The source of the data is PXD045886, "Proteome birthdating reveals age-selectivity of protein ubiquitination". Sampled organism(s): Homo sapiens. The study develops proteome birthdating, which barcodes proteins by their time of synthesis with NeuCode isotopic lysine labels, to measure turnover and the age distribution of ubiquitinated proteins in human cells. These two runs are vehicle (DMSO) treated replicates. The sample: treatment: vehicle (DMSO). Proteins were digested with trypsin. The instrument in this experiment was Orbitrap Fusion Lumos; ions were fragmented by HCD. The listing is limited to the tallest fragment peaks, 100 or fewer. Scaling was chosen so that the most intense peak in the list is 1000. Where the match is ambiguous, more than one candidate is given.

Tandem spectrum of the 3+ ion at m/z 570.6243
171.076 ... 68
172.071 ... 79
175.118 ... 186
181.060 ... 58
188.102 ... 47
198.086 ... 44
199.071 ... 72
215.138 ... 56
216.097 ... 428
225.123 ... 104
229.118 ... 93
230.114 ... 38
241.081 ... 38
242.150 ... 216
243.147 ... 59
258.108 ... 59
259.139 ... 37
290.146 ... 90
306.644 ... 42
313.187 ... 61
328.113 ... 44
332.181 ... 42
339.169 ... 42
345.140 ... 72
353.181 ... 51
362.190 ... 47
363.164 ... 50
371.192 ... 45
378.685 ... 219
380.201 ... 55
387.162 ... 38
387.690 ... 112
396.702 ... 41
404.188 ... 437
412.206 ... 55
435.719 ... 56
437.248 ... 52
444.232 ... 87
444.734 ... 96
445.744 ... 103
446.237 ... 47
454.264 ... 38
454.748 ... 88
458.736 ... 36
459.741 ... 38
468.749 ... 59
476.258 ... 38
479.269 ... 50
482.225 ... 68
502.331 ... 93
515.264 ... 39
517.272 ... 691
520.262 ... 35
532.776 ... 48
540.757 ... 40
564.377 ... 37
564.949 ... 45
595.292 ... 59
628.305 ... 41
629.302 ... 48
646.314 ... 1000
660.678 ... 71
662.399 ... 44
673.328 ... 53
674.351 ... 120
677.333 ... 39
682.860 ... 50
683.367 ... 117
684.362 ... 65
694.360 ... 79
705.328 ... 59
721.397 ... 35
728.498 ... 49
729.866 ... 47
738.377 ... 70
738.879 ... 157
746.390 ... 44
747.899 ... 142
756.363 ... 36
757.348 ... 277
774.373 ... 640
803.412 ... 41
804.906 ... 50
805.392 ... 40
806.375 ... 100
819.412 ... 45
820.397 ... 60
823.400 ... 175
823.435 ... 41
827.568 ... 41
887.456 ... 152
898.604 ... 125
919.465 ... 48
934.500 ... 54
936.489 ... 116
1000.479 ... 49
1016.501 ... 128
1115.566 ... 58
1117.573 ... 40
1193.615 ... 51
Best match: no confident match
Precursor neutral mass: 1708.851 Da